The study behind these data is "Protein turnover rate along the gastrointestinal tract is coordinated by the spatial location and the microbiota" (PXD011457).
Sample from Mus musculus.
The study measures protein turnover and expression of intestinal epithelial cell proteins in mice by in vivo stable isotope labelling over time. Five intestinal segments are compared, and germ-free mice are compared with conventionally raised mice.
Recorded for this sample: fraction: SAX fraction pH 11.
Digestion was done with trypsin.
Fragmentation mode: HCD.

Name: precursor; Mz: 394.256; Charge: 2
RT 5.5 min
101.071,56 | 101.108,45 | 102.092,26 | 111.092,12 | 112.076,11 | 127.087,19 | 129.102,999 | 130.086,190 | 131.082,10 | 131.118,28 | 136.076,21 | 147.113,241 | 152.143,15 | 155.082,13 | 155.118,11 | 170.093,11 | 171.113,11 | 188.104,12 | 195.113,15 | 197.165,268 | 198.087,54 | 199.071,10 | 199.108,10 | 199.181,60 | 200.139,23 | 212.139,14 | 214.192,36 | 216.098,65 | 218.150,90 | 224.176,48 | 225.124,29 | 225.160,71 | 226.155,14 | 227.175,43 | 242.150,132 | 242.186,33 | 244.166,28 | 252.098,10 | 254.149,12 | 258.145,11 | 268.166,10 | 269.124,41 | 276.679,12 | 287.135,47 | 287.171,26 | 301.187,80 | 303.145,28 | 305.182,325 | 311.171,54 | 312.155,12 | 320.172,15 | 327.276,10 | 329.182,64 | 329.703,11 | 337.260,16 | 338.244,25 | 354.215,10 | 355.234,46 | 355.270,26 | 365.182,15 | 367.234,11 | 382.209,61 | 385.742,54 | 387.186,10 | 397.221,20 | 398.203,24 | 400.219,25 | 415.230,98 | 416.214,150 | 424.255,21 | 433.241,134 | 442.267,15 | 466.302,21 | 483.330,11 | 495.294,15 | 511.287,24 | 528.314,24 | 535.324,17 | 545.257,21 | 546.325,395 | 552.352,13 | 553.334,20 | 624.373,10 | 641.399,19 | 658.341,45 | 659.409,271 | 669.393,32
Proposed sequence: KIIQSAK
Match probability: 0.99
Share of listed intensity explained: 79%
Cleavages seen: 6 of 6
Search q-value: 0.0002
Residues whose order the peaks leave open: none
Ions assigned: y1-18 at 129.102; y5 at 546.325; y3 at 305.182; y6 at 659.409; y1 at 147.113; y1-17 at 130.086; y4-17 at 416.214; y4 at 433.241; internal IQ at 242.150; y4-18 at 415.230; y2 at 218.150; b2-17 at 225.160; internal QS at 216.098; internal IQS at 329.182; internal II-28 at 199.181; imm. Q at 101.071; internal QS-18 at 198.087; internal IQS-18 at 311.171; precursor-17(2+) at 385.742; b2-18 at 224.176; internal QSA at 287.135; internal IIQ at 355.234; a1 at 101.108; internal II at 227.175; internal QSA-18 at 269.124; a2 at 214.192; b2 at 242.186; b3 at 355.270; y3-18 at 287.171; internal IQSA at 400.219; b3-17 at 338.244; y5-18 at 528.314; y2-18 at 200.139; b4-17 at 466.302; b5-17 at 553.334; b6 at 641.399; b3-18 at 337.260; internal IIQS at 442.267; b5-18 at 552.352; internal QS-28 at 188.104; b5-18(2+) at 276.679; b4 at 483.330; a3 at 327.276; b6-17 at 624.373